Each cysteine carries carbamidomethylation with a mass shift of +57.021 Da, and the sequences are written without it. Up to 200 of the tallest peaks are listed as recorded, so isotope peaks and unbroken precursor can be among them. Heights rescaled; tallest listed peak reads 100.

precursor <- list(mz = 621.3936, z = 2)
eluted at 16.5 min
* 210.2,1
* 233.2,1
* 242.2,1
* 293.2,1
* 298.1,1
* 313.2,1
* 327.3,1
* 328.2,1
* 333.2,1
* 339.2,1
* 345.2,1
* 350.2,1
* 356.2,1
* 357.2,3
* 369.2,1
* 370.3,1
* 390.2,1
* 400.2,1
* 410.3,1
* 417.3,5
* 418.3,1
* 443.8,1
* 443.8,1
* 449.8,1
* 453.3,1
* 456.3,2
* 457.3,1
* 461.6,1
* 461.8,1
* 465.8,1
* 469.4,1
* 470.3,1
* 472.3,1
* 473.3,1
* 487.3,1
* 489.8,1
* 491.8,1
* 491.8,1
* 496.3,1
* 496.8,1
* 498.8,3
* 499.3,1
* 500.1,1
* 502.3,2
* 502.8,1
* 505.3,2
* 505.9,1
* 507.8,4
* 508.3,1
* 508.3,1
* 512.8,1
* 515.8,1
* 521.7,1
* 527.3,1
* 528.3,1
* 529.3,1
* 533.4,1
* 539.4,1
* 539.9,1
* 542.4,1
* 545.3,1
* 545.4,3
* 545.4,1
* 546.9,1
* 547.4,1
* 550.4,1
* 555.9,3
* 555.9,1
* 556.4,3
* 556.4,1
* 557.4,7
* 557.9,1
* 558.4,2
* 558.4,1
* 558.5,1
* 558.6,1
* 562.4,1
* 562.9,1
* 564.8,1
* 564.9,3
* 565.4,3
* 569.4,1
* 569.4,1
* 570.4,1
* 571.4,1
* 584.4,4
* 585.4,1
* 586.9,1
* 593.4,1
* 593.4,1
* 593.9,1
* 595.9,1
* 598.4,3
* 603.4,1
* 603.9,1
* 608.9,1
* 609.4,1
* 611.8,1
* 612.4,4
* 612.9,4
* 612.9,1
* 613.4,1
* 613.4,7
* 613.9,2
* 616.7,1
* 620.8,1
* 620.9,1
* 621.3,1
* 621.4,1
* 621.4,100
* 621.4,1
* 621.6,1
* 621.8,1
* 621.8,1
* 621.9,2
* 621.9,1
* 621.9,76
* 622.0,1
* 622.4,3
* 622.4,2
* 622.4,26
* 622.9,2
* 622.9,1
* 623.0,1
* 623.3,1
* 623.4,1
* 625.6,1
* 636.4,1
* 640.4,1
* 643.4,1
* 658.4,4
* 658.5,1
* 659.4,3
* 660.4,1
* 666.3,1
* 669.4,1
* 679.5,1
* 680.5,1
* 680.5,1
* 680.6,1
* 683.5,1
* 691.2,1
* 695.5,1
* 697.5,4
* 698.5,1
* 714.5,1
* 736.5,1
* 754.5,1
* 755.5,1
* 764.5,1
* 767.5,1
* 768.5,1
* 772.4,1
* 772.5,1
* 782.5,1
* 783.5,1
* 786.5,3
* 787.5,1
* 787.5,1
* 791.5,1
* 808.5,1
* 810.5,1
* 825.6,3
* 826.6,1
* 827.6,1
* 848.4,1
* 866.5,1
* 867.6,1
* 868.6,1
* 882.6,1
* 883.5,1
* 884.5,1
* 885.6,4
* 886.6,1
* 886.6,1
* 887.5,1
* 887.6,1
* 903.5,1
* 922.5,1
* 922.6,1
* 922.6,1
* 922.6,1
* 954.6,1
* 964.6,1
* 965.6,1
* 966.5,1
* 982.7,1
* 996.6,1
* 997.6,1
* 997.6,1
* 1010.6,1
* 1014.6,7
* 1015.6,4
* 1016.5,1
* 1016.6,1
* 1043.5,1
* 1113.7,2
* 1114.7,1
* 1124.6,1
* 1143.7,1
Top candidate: KVEVKIKPSTL - very high
Modifications: none
Chemical formula: C57H104N14O16
Theoretical neutral mass: 1240.7755 Da
Mass error: -2.3 ppm
Bonds covered: 10 of 10
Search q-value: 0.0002
Measured neutral mass: 1240.773 Da
Stretches of unproven order: none
Ions assigned:
233.2: y2
417.3: y4
545.4: y5
658.4: y6
786.5: y7
885.6: y8
1014.6: y9
507.8: y9++
1113.7: y10
557.4: y10++
357.2: b3
456.3: b4
584.4: b5
697.5: b6
825.6: b7
922.6: b8
555.9: b10++
527.3: y5-H2O
528.3: y5-NH3
640.4: y6-H2O
768.5: y7-H2O
868.6: y8-NH3
996.6: y9-H2O
210.2: b2-H2O
339.2: b3-H2O
679.5: b6-H2O
808.5: b7-NH3
612.4: parent-H2O++
418.3: y4 iso1
457.3: b4 iso1
585.4: b5 iso1
680.5: b6-H2O iso1
698.5: b6 iso1
787.5: y7 iso1
826.6: b7 iso1
886.6: y8 iso1
997.6: y9-H2O iso1
1015.6: y9 iso1
1114.7: y10 iso1

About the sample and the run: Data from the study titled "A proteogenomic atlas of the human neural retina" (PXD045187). Sample: Homo sapiens. Experimental condition: material: neural retina; clinical group: healthy (no visual impairment). enzyme=chymotrypsin. Run on timsTOF Pro 2. Expect fragment mass errors of up to 0.5 m/z.